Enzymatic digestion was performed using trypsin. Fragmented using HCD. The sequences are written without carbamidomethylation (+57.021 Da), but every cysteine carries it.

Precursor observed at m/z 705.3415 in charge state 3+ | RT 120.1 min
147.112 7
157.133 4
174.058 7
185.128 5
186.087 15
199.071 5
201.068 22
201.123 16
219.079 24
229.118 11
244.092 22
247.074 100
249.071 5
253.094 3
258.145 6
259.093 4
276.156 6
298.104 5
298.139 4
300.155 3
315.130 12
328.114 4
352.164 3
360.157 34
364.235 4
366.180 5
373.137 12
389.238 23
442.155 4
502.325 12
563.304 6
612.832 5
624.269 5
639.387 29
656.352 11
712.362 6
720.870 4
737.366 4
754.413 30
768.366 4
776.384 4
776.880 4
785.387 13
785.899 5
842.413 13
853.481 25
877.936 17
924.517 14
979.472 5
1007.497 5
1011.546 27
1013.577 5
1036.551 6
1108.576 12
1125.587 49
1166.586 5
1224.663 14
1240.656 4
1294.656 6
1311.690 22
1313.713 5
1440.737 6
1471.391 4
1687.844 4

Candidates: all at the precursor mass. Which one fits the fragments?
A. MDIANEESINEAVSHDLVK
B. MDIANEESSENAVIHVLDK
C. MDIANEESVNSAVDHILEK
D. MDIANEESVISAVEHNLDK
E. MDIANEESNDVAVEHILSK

Option C, MDIANEESVNSAVDHILEK. Compare the matched b and y ions: 12 for A, 12 for B, 22 for C, 14 for D and 12 for E.

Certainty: 99%
Peak labels: [(147.112, "y1"), (157.133, "internal IA-CO"), (185.128, "internal IA"), (186.087, "internal AN"), (201.123, "internal DI-CO"), (219.079, "a2"), (229.118, "internal DI"), (244.092, "internal NE"), (247.074, "b2"), (253.094, "internal DH"), (258.145, "y2-H2O"), (259.093, "internal EE"), (276.156, "y2"), (300.155, "internal DIA"), (315.130, "internal ANE"), (352.164, "internal VDH"), (360.157, "b3"), (364.235, "internal HIL"), (366.180, "internal DHI"), (373.137, "internal NEE"), (389.238, "y3"), (502.325, "y4"), (563.304, "y10^2+"), (612.832, "y11^2+"), (639.387, "y5"), (656.352, "y12^2+"), (712.362, "y13-NH3^2+"), (720.870, "y13^2+"), (754.413, "y6"), (776.384, "y14-H2O^2+"), (776.880, "y14-NH3^2+"), (785.387, "y14^2+"), (842.413, "y15^2+"), (853.481, "y7"), (877.936, "y16^2+"), (924.517, "y8"), (1011.546, "y9"), (1108.576, "y10-NH3"), (1125.587, "y10"), (1224.663, "y11"), (1294.656, "y12-NH3"), (1311.690, "y12"), (1440.737, "y13")]